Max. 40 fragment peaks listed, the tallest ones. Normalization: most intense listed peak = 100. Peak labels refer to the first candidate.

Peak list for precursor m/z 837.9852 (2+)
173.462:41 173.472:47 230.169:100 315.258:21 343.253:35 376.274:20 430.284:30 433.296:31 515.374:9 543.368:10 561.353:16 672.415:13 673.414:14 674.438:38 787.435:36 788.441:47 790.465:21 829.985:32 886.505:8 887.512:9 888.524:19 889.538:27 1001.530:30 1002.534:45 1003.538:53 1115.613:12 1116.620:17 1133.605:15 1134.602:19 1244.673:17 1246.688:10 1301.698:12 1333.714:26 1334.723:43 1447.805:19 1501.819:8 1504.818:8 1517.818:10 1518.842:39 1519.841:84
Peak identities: 376.274 y1 +K[+229.1629]; 433.296 y2 +G; 561.353 y3 +Q; 674.438 y4 +L; 888.524 y6 +VD; 343.253 b1 +[+229.1629]-L; 430.284 b2 +S; 543.368 b3 +I; 672.415 b4 +E; 787.435 b5 +D; 886.505 b6 +V; 1001.530 b7 +D; 315.258 a1; 515.374 a3; 230.169 intact tag
Best candidate: [+229.1629]-LSIEDVDLQGK[+229.1629], 99%
Elemental formula: C68[13C]8H129N15[15N]2O24; Monoisotopic mass: 1673.9605 Da; Mass error: -2.8 ppm; Matched intensity: 38%; Bond coverage: 10 of 10; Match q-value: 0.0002; Species: Chaetomium thermophilum; Observed mass: 1673.956 Da; Residues the ladder does not order: none

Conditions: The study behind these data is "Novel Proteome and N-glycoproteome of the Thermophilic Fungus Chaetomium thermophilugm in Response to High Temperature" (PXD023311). Species of origin: Thermochaetoides thermophila. Sample conditions: strain: CGMCC 3.17990; material: mycelium; medium: CCM medium; time: 3 days growth; temperature: 30, 50 and 55 °C mixed in one TMT set; fraction: 14. The peptides result from digestion with trypsin. Mass spectrometer: Q Exactive Plus. Fragmentation method: HCD.